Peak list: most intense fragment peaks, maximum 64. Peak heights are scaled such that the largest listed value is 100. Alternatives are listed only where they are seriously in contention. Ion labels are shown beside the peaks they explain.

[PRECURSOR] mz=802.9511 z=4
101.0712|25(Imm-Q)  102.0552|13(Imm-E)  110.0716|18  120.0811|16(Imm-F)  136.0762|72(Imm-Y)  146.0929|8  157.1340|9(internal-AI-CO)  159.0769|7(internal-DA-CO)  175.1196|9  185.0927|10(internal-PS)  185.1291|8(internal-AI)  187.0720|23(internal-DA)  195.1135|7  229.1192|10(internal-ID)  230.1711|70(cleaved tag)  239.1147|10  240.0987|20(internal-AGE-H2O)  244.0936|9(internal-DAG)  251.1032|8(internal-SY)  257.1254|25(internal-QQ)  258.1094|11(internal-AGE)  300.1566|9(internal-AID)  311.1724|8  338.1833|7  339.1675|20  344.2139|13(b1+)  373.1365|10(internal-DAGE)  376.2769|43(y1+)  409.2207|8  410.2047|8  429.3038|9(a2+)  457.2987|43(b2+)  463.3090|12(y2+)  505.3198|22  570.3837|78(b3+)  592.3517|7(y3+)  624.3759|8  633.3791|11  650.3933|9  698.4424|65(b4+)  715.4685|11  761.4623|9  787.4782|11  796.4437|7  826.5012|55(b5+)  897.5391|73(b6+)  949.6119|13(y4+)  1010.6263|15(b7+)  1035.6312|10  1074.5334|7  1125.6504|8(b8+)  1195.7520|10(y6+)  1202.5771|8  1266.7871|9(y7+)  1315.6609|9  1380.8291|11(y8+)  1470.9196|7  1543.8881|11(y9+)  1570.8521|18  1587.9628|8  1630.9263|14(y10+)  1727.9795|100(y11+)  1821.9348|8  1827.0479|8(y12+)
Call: [TMT6plex]-NIIQQAIDAGEVPSYNAFVK[TMT6plex]ESK[TMT6plex]
Assignment confidence: confident
PTMs: a TMT 6/10/11-plex tag on the N-terminus, a TMT 6/10/11-plex tag on K20 and a TMT 6/10/11-plex tag on K23; Elemental formula: C136[13C]12H237N32[15N]3O43; Mass error: +0.1 ppm; Bond coverage: 19 of 22; Organism: Homo sapiens; Order not fixed by the main ion series: A9-E11, F18-V19

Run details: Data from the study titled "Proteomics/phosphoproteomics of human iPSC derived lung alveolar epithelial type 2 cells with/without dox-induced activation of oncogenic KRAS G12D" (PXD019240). The biological material was derived from Homo sapiens. Human iPSC-derived alveolar epithelial type 2 cells (iAEC2s) engineered with a doxycycline-inducible oncogenic KRAS G12D cassette were used to model the earliest events of lung adenocarcinoma initiation. Dox-exposed and vehicle-exposed cells were compared by TMT-labelled deep proteomics and phosphoproteomics; all eight samples were pooled in one TMT set, so every run holds both conditions. Experimental condition: strain: iPSC line with NKX2-1 GFP and SFTPC tdTomato reporters; material: iPSC-derived alveolar epithelial type 2 cells; genotype: doxycycline-inducible KRAS G12D in AAVS1; extract: whole proteome; tmt mix: doxycycline vs vehicle. Enzymatic digestion was performed using trypsin. MS used: Q Exactive HF-X. Peaks come from MaxQuant's processed lists, in which most multiply charged fragments are given as 1+.